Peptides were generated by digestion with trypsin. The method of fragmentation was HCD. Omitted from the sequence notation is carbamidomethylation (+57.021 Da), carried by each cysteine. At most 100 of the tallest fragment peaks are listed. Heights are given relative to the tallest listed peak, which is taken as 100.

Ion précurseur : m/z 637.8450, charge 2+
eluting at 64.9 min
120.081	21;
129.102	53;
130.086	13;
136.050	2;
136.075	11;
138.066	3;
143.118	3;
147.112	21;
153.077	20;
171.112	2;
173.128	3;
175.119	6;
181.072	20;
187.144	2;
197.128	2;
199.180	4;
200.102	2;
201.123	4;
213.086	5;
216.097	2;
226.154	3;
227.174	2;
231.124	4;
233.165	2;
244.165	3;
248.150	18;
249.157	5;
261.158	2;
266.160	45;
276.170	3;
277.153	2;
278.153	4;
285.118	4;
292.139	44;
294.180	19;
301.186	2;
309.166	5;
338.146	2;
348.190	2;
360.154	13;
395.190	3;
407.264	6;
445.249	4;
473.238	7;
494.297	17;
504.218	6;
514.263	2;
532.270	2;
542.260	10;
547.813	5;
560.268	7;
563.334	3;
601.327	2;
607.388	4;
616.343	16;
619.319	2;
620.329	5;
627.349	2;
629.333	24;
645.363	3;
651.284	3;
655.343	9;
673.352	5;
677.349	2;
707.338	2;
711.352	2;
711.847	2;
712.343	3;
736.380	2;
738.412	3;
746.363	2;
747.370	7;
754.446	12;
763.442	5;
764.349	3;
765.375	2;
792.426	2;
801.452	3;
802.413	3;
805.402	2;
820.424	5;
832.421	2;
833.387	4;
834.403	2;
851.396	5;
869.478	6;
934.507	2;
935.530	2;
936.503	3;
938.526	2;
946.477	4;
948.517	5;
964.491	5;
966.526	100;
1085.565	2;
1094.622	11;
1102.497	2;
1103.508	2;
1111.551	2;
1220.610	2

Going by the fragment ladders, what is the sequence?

Precursor m/z 637.8450 at 2+ works out to 1273.675 Da neutral mass.

Beginning at water plus a proton (19.018), read the y ions from the C-terminus:
y1 147.112: +128.094 = K
y2 294.180: +147.068 = F
y3 407.264: +113.084 = L/I
y4 494.297: +87.033 = S
y6 754.446: +260.149 = a gap consistent with F + L/I
y7 869.478: +115.032 = D
y8 966.526: +97.048 = P
y9 1094.622: +128.096 = K
Gap from the last y ion to MH+: 180.06 = H with the terminal +43.01

b-ion series, N-terminus onward, starting at 1.007 (a proton):
b1 181.072: +180.065 = H with the terminal +43.01
b2 309.166: +128.094 = K

From these steps alone: [+43.0058]-HKPD[gap 260.149]SLFK. Leu and Ile weigh the same, so both are written L.

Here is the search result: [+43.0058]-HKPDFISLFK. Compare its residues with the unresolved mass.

FI accounts for the 260.149 gap (calc. 260.152).
Total: 1273.682 Da calculated, 1273.675 Da from the precursor.

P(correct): 99%
Marked peaks: 120.081 -> imm F, 129.102 -> y1-H2O, 130.086 -> y1-NH3, 147.112 -> y1, 153.077 -> a1, 173.128 -> internal-IS-CO, 181.072 -> b1, 201.123 -> internal-IS, 213.086 -> internal-PD, 226.154 -> internal-KP, 233.165 -> internal-FI-CO, 261.158 -> internal-FI, 276.170 -> y2-H2O, 277.153 -> y2-NH3, 292.139 -> b2-NH3, 294.180 -> y2, 309.166 -> b2, 348.190 -> internal-FIS, 360.154 -> internal-PDF, 407.264 -> y3, 473.238 -> internal-PDFI, 494.297 -> y4, 504.218 -> b4-NH3, 547.813 -> y9^2+, 560.268 -> internal-PDFIS, 629.333 -> prec-NH3^2+, 651.284 -> b5-NH3, 673.352 -> internal-PDFISL, 754.446 -> y6, 851.396 -> b7-NH3, 869.478 -> y7, 948.517 -> y8-H2O, 964.491 -> b8-NH3, 966.526 -> y8, 1094.622 -> y9, 1111.551 -> b9-NH3